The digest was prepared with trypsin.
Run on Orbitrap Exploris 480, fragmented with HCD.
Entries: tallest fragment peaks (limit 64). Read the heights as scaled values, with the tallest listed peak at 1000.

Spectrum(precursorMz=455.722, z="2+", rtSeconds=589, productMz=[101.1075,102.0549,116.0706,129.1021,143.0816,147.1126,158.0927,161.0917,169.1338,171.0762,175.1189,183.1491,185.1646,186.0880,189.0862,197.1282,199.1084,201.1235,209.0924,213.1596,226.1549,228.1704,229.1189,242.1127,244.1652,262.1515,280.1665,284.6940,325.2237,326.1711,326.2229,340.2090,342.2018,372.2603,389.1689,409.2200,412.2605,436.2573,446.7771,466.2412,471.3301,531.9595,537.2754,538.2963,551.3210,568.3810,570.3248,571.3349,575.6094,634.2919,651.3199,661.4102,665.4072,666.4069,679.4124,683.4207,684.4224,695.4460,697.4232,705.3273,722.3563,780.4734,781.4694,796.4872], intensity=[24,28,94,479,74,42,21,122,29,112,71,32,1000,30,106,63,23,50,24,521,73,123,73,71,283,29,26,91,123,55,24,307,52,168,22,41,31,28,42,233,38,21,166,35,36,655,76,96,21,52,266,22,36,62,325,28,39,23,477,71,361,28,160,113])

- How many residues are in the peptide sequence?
  9 residues long.

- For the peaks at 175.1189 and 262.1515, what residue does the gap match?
  Delta = 87.0326; match: serine (S) (residue mass 87.0320).

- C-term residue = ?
  Arginine, i.e. R.

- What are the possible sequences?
  STANAGFSR [confident, 99%]

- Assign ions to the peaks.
  175.12 = y1, 262.15 = y2, 409.22 = y3, 466.24 = y4, 537.28 = y5, 651.32 = y6, 722.36 = y7, 189.09 = b2, 158.09 = y1-NH3, 634.29 = y6-NH3, 705.33 = y7-NH3, 171.08 = b2-H2O, 242.11 = b3-H2O, 161.09 = a2

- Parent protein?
  2-dehydropantoate 2-reductase (Amuc_1859, B2UN62), residues 77 to 85.

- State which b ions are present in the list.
  b2.

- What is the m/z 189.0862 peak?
  m/z 189.0862 is b2: the first 2 residues (ST), charge 1+.